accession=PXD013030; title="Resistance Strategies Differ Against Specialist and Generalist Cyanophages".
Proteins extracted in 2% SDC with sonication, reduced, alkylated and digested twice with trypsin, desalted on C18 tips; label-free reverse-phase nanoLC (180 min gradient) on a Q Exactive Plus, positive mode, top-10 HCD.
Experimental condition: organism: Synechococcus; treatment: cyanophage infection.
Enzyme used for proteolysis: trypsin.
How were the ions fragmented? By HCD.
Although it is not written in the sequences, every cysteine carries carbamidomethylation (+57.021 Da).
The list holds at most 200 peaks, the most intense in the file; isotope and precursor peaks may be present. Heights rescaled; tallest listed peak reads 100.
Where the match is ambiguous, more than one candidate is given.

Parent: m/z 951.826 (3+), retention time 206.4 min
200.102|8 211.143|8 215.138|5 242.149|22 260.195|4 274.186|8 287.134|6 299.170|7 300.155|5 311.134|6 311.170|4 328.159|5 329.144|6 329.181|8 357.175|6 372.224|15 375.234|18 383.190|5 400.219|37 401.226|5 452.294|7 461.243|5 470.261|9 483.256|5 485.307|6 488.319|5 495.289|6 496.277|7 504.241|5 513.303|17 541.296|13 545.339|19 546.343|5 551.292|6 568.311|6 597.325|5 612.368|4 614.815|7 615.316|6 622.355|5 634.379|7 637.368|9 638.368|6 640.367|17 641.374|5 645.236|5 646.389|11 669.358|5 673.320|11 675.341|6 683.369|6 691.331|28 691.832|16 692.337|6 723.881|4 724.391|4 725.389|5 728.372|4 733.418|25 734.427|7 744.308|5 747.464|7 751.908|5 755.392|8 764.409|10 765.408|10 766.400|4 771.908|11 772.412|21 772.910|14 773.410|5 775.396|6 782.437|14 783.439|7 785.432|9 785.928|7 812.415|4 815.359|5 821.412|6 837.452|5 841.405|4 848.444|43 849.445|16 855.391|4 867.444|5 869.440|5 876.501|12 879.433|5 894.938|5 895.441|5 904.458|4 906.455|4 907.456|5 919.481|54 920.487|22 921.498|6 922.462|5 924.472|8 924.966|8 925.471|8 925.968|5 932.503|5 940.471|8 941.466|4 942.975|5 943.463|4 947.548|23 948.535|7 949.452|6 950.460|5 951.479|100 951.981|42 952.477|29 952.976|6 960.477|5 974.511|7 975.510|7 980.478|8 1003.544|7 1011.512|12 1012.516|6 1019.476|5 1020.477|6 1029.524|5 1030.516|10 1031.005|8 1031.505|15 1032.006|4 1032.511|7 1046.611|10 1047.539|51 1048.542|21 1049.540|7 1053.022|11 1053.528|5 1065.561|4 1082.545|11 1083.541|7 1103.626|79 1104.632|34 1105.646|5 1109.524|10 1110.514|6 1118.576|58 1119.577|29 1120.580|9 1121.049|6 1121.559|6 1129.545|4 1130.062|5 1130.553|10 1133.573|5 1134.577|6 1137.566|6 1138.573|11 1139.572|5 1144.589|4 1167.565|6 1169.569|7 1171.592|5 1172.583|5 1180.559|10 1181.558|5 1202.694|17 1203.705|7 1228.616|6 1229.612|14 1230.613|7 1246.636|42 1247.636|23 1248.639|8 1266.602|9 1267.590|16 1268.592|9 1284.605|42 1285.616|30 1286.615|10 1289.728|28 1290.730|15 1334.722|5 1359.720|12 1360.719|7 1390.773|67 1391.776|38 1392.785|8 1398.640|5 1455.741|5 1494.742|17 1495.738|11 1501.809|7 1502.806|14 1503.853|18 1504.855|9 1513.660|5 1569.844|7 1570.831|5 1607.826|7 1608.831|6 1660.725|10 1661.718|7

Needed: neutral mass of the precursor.
Multiplying (m/z − 1.00728) by 3 gives a neutral mass of 2852.456 Da.

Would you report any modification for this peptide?
No modification to report.

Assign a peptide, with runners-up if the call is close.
{"GLGELAVDGGAAASDPLLQAQADSTGLTVR": 0.99}

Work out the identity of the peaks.
1118.576 (y11) | 919.481 (y9) | 1047.539 (y10) | 848.444 (y8) | 1284.605 (b15) | 1246.636 (y12) | 1285.616 (b15 isotope) | 1119.577 (y11 isotope) | 733.418 (y7) | 1247.636 (y12 isotope) | 920.487 (y9 isotope) | 242.149 (int LQ) | 1048.542 (y10 isotope) | 545.339 (y5) | 375.234 (y3) | 1494.742 (b17) | 640.367 (b7) | 513.303 (a6) | 849.445 (y8 isotope) | 1229.612 (y12-NH3) | 541.296 (b6) | 1359.720 (y13) | 1011.512 (b12) | 646.389 (y6) | 1495.738 (b17 isotope) | 1082.545 (b13) | 1286.615 (b15 2nd isotope) | 1030.516 (y10-NH3) | 470.261 (b5) | 785.432 (y15 2+) | 1266.602 (b15-H2O) | 1120.580 (y11 2nd isotope) | 200.102 (int QA) | 211.143 (int PL) | 274.186 (y2) | 1248.639 (y12 2nd isotope) | 755.392 (b8) | 940.471 (b11) | 329.181 (a4) | 734.427 (y7 isotope) | 1607.826 (b18) | 1169.569 (b14) | 1083.541 (b13 isotope) | 1049.540 (y10 2nd isotope) | 614.815 (y12-H2O 2+) | 785.928 (y15 2+ isotope) | 1230.613 (y12-NH3 isotope) | 1360.719 (y13 isotope) | 1569.844 (y15) | 357.175 (b4) | 921.498 (y9 2nd isotope) | 329.144 (int VDGG) | 1012.516 (b12 isotope) | 1608.831 (b18 isotope) | 615.316 (y12-H2O 2+ isotope) | 1228.616 (y12-H2O) | 622.355 (b7-H2O) | 488.319 (y4) | 641.374 (b7 isotope) | 328.159 (int QAQ) | 869.440 (b10) | 546.343 (y5 isotope) | 215.138 (int LT) | 1029.524 (y10-H2O) | 300.155 (int LGE) | 922.462 (b11-H2O) | 941.466 (b11 isotope) | 812.415 (b9) | 612.368 (a7)

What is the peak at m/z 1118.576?
That peak, m/z 1118.576, is y11: the last 11 residues (AQADSTGLTVR), charge 1+.

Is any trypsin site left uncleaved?
No missed cleavages.

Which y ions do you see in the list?
y2, y3, y4, y5, y6, y7, y8, y9, y10, y11, y12, y13 and y15.